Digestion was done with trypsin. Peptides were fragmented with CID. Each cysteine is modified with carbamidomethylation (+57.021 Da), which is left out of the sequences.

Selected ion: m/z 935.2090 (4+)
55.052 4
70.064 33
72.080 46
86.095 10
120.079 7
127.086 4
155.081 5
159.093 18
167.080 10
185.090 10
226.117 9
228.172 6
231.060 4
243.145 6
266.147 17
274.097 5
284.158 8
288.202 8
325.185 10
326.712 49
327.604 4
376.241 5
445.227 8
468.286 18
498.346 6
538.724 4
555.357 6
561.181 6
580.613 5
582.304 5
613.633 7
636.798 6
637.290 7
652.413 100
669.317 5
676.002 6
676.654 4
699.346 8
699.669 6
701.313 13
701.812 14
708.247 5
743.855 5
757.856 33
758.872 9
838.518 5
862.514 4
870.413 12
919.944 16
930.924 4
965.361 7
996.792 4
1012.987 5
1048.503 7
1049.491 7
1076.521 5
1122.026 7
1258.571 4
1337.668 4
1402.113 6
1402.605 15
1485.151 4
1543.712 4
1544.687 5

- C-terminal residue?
  Arginine, i.e. R.

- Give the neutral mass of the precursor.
  From (m/z − 1.00728) × 4 we get 3736.807 Da.

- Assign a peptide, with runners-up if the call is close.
  * HAVHPGESM[Oxidation]GGPVELPQVWAFSADDGDPSVPGPILR 0.95

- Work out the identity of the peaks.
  [(652.413, "y6"), (326.712, "y6^2"), (72.080, "imm V"), (757.856, "b15^2"), (70.064, "imm P"), (468.286, "y9^2"), (159.093, "imm W"), (266.147, "int PSV-H2O"), (919.944, "b18^2"), (1402.605, "b27^2+i"), (701.812, "b14^2+i"), (701.313, "b14^2"), (870.413, "b17^2"), (185.090, "int PS"), (86.095, "imm L/I"), (167.080, "int PS-H2O"), (325.185, "int PQV"), (226.117, "int PQ"), (284.158, "int PSV"), (445.227, "b4"), (288.202, "y2"), (699.346, "b20^3"), (613.633, "b18^3"), (1048.503, "b20^2"), (1122.026, "b21^2"), (120.079, "imm F"), (636.798, "b13^2"), (498.346, "y4"), (1402.113, "b27^2"), (555.357, "y5"), (376.241, "y7^2"), (155.081, "int PG"), (582.304, "int PQVWA"), (580.613, "b17^3"), (1012.987, "b19^2"), (838.518, "y8"), (1485.151, "b29-H2O^2"), (538.724, "b11^2"), (1258.571, "b24^2"), (1543.712, "b30^2"), (127.086, "int PG-CO"), (1337.668, "y13"), (231.060, "int DD")]

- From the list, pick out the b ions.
  b4, b11, b13, b14, b15, b17, b18, b19, b20, b21, b24, b27 and b30.

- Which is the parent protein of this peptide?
  Membrane protein (aniA, I3R6M2), residues 86 to 121.